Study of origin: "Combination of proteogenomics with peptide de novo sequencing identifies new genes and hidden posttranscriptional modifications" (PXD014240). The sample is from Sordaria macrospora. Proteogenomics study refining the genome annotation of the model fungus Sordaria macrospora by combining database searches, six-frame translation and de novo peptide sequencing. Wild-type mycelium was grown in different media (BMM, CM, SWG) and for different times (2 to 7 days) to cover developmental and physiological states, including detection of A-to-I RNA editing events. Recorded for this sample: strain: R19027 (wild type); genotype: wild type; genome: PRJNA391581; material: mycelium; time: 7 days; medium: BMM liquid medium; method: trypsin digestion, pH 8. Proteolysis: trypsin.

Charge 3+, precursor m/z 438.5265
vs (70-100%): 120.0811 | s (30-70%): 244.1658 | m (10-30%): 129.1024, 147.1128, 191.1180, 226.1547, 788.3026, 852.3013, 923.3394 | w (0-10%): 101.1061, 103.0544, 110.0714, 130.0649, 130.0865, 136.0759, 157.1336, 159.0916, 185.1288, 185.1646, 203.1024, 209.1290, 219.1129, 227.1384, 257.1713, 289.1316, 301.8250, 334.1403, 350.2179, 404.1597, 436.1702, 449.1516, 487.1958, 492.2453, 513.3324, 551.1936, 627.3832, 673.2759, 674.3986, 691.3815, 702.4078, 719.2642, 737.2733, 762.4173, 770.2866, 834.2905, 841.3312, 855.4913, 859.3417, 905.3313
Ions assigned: 101.11 [imm K], 120.08 [imm F], 129.10 [y1-H2O], 130.09 [y1-NH3], 147.11 [y1], 159.09 [imm W], 191.12 [a2], 219.11 [b2], 226.15 [y2-H2O], 227.14 [y2-NH3], 244.17 [y2], 289.13 [internal-C(cam)K], 334.14 [b3], 404.16 [internal-C(cam)KD], 436.17 [internal-M(ox)C(cam)K], 449.15 [internal-DWM(ox)], 551.19 [internal-M(ox)C(cam)KD]
Candidates:
- FADWM(ox)C(cam)KDPK, 90%
Mods: oxidation on M5 and carbamidomethylation on C6
Matched intensity: 68%
Bond coverage: 4 of 9
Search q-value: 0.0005
Protein: glycine--tRNA ligase (SMACR_08842, A0A8S8ZGD1)
Order taken from the database: F1-A2, W4-D8